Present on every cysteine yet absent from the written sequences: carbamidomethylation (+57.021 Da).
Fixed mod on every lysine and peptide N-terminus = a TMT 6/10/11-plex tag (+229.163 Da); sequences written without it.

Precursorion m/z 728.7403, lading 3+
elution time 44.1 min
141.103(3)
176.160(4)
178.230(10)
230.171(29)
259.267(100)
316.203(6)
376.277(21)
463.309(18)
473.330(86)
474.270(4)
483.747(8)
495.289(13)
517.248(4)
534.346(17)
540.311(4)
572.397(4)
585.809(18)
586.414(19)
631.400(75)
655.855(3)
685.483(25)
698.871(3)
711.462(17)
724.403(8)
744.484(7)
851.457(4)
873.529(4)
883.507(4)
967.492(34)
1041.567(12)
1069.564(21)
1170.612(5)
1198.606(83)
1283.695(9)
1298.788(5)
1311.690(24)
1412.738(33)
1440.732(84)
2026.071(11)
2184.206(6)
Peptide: GRNPQTGEEIEIPASK
Posterior probability: 99%
Modified residues: only the fixed ones; Formula: C88[13C]8H160N24[15N]2O31; Calculated monoisotopic mass: 2183.1952 Da; Matched intensity: 54%; Bond coverage: 8 of 15; Protein match: DNA-binding protein HU 1 (hbs, P08821); Location: 60-75; Measured neutral mass: 2183.199 Da; Order taken from the database: G1-E8
Ions assigned:
230.171  tag ion
316.203  y4++
376.277  y1
463.309  y2
534.346  y3
540.311  b3-NH3
631.400  y4
744.484  y5
873.529  y6
1041.567  a8
1069.564  b8
1170.612  a9
1198.606  b9
1283.695  a10
1311.690  b10
1412.738  a11
1440.732  b11
2184.206  precursor

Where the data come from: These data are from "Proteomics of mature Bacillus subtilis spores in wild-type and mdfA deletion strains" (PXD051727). The sample derives from Bacillus subtilis PY79. The proteins were cleaved with trypsin. Instrument for these spectra: Orbitrap Fusion.